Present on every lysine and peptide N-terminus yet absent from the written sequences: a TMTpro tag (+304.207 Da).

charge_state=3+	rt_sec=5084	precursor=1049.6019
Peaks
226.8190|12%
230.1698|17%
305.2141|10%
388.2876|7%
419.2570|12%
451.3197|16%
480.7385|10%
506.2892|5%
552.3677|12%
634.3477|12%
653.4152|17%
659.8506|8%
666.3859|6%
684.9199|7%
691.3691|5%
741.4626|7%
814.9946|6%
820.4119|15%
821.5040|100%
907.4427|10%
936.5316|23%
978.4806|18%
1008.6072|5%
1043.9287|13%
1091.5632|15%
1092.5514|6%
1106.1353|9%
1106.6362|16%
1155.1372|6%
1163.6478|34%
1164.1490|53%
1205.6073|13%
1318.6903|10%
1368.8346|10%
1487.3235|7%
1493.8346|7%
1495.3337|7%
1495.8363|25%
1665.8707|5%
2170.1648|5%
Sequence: NSQGESALNLSLFLKDPATTK
Posterior probability: 99%
Modified residues: only the fixed ones
Chemical formula: C121[13C]21H235N29[15N]6O43
Monoisotopic mass: 3145.7805 Da
Mass error: +1.1 ppm
Share of listed intensity explained: 79%
Backbone bonds with an ion: 18 of 20
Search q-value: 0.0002
Precursor neutral mass: 3145.784 Da
Order not fixed by the main ion series: S11-L12, P17-A18
Fragment annotation:
y1	451.3197
y2	552.3677
y3	653.4152
y5	821.5040
y6	936.5316
y7	1368.8346
y7^2+	684.9199
y8^2+	741.4626
y9^2+	814.9946
b1	419.2570
b2	506.2892
b3	634.3477
b4	691.3691
b5	820.4119
b6	907.4427
b7	978.4806
b8	1091.5632
b9	1205.6073
b10	1318.6903
b13	1665.8707
b15^2+	1106.1353
b16^2+	1163.6478
b16-NH3^2+	1155.1372
precursor-NH3^3+	1043.9287
intact tag	305.2141
b15^2+ isotope	1106.6362
b16^2+ isotope	1164.1490

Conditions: Proteins were proteolysed with trypsin. MS used: Orbitrap Fusion Lumos.